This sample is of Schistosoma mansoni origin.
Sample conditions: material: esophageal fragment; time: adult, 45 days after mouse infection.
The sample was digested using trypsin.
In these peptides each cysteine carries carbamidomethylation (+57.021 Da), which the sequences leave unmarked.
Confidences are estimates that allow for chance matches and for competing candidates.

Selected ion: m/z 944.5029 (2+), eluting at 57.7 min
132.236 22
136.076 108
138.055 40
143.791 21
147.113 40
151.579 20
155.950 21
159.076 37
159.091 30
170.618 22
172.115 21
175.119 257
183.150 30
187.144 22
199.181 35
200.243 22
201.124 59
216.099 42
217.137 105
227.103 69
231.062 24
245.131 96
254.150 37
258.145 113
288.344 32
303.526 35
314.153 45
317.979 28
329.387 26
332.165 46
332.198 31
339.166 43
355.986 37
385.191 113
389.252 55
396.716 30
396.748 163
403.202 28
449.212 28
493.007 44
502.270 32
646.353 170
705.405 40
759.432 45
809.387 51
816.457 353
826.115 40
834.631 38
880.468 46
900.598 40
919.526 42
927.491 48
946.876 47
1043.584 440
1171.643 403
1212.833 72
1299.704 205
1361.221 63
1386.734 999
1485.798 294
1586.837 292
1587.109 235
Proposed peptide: MLSAVSQQVQGIQETLR - 99%
Modifications: none
Molecular formula: C79H138N24O27S
Residues whose order the peaks leave open: M1-L2, V9-Q10, Q13-E14, T15-L16
Peak annotations:
132.236 22 unknown
136.076 108 unknown
138.055 40 unknown
143.791 21 unknown
147.113 40 unknown
151.579 20 unknown
155.950 21 unknown
159.076 37 int(SA)
159.091 30 unknown
170.618 22 unknown
172.115 21 unknown
175.119 257 y1+
183.150 30 unknown
187.144 22 unknown
199.181 35 unknown
200.243 22 unknown
201.124 59 int(LS)
216.099 42 int(SQ)
217.137 105 a2+
227.103 69 unknown
231.062 24 unknown
245.131 96 b2+
254.150 37 unknown
258.145 113 int(SAV)
288.344 32 unknown
303.526 35 unknown
314.153 45 b3-H2O+
317.979 28 unknown
329.387 26 unknown
332.165 46 b3+
332.198 31 unknown
339.166 43 unknown
355.986 37 unknown
385.191 113 b4-H2O+
389.252 55 y3+
396.716 30 unknown
396.748 163 unknown
403.202 28 b4+
449.212 28 unknown
493.007 44 unknown
502.270 32 b5+
646.353 170 y5+
705.405 40 unknown
759.432 45 y6+
809.387 51 unknown
816.457 353 y7+
826.115 40 unknown
834.631 38 unknown
880.468 46 unknown
900.598 40 unknown
919.526 42 unknown
927.491 48 y8-NH3+
946.876 47 unknown
1043.584 440 y9+
1171.643 403 y10+
1212.833 72 unknown
1299.704 205 y11+
1361.221 63 unknown
1386.734 999 y12+
1485.798 294 y13+
1586.837 292 unknown
1587.109 235 unknown